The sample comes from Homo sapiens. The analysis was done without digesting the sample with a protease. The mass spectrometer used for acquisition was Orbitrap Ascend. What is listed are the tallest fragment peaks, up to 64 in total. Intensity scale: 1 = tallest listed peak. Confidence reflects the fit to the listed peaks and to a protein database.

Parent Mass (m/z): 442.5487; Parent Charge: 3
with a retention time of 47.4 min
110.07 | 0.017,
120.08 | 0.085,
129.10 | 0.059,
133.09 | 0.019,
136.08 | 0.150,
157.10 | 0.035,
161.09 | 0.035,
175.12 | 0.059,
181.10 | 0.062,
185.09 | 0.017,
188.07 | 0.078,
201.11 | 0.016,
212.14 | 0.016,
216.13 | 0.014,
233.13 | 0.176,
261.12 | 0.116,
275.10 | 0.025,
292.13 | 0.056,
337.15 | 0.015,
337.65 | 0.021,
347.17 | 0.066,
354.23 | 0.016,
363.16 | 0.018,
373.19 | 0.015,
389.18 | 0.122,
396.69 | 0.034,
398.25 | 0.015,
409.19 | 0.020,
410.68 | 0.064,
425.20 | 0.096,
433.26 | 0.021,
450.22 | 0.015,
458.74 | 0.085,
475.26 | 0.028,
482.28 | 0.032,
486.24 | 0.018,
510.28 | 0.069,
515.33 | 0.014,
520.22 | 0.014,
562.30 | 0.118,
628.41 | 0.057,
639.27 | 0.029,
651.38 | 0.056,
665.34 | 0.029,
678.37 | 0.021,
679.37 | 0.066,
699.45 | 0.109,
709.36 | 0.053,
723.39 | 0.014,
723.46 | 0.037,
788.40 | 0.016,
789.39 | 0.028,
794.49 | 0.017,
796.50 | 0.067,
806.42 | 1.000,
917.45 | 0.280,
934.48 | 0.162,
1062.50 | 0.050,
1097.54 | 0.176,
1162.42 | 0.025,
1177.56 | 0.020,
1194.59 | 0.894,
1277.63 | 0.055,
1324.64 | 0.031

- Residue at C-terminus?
  R, arginine.

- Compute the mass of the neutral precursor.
  By the relation M = (m/z − 1.00728) × 3, M is 1324.624 Da.

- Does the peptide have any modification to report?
  The answer is no.

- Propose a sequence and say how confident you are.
  MPYQPFSKGDR
How sure: 0.99

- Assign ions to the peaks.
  [(806.42, "y7"), (1194.59, "y10"), (917.45, "y8-NH3"), (1097.54, "y9"), (233.13, "internal-PY-CO"), (934.48, "y8"), (136.08, "Y immonium"), (389.18, "internal-PYQ"), (562.30, "y5"), (261.12, "internal-PY"), (458.74, "y8-H2O(2+)"), (120.08, "F immonium"), (347.17, "y3"), (175.12, "y1"), (292.13, "internal-YQ"), (709.36, "y6"), (789.39, "y7-NH3"), (475.26, "y4"), (1177.56, "y10-NH3"), (486.24, "internal-PYQP"), (788.40, "y7-H2O"), (201.11, "a2"), (373.19, "internal-QPF"), (216.13, "internal-SK"), (520.22, "b4")]